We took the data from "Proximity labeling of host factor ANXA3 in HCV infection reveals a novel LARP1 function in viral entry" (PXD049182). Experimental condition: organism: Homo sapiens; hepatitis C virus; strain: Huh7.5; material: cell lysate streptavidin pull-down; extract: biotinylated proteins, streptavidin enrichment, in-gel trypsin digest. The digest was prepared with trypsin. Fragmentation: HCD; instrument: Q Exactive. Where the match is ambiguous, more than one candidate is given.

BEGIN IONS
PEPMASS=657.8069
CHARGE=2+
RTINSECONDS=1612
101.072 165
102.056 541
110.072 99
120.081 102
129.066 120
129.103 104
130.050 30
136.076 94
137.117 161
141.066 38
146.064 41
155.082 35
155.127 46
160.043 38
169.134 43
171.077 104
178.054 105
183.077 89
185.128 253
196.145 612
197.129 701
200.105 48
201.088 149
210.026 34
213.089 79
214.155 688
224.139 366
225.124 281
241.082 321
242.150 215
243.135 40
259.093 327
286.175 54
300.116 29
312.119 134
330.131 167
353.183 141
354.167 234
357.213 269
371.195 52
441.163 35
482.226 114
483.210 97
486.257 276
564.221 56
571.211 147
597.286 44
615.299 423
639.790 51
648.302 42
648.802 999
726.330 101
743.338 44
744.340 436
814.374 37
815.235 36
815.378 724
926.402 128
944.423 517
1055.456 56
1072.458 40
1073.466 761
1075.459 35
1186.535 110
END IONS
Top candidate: QLEEAEEEATR(+10)
Chance of being right: 0.99
PTMs: a heavy SILAC label on R11
Formula: C46[13C]6H85N11[15N]4O24
Calculated monoisotopic mass: 1313.5975 Da
Share of listed intensity explained: 74%
Order not fixed by the main ion series: Q1-L2
Marked peaks:
648.80  p-H2O++
1073.47  y9
815.38  y7
214.16  a2
102.06  Imm-E
944.42  y8
744.34  y6
615.30  y5
224.14  b2-H2O
259.09  internal EE
241.08  internal EE-H2O
225.12  b2-NH3
486.26  y4
357.21  y3
185.13  y1
354.17  b3-NH3
242.15  b2
330.13  internal EEA
101.07  a1
201.09  internal EA
353.18  b3-H2O
312.12  internal EEA-H2O
926.40  y8-H2O
482.23  b4-H2O
726.33  y6-H2O
483.21  b4-NH3
183.08  internal EA-H2O
1055.46  y9-H2O
286.18  y2
371.20  b3
597.29  y5-H2O
243.14  internal LE